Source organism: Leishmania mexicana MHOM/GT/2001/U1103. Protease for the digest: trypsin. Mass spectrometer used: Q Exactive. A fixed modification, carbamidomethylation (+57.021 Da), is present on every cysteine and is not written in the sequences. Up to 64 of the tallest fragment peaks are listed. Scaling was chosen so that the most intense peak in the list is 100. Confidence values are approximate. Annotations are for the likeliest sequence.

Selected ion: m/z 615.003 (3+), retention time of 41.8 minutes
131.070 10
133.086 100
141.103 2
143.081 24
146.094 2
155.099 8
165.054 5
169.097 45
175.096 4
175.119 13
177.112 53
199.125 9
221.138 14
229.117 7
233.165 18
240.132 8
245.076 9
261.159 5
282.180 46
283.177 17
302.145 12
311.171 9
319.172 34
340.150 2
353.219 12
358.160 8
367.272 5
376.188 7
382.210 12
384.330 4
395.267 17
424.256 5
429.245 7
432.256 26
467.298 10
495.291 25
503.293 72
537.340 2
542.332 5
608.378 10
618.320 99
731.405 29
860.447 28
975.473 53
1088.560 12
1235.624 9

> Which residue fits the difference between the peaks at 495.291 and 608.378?
The observed gap, 113.087, agrees with the residue mass of leucine or isoleucine (L/I), 113.084.

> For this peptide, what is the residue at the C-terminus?
Arginine, R.

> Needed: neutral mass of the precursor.
The expression (m/z − 1.00728) × 3 evaluates to 1841.987 Da.

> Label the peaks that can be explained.
175.119 → y(1) +R
319.172 → y(3) +GS
432.256 → y(4) +I
503.293 → y(5) +A
618.320 → y(6) +D
731.405 → y(7) +I
860.447 → y(8) +E
975.473 → y(9) +D
1088.560 → y(10) +I
1235.624 → y(11) +F
143.081 → b(2) +AA
311.171 → b(4) +AP
382.210 → b(5) +A
495.291 → b(6) +I
608.378 → b(7) +I
302.145 → y(3)-NH3
283.177 → a(4)
467.298 → a(6)
141.103 → int. AP-CO
169.097 → int. AP
229.117 → int. ID
233.165 → int. IF-CO
240.132 → int. AAP
245.076 → int. DE
261.159 → int. IF
282.180 → int. PAI
340.150 → int. IDE-H2O
353.219 → int. APAI
358.160 → int. IDE
376.188 → int. FID
395.267 → int. PAII
542.332 → int. PAIIF

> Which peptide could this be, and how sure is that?
AAAPAIIFIDEIDAIGSR (secure)

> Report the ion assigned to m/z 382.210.
The peak at m/z 382.210 comes from b(5), that is, the first 5 residues (AAAPA), charge 1+.

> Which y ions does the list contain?
y1, y3, y4, y5, y6, y7, y8, y9, y10 and y11.

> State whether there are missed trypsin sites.
None present.

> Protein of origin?
ATP-dependent zinc metallopeptidase (LMXM_18_0610, E9ARJ9), residues 187 to 204.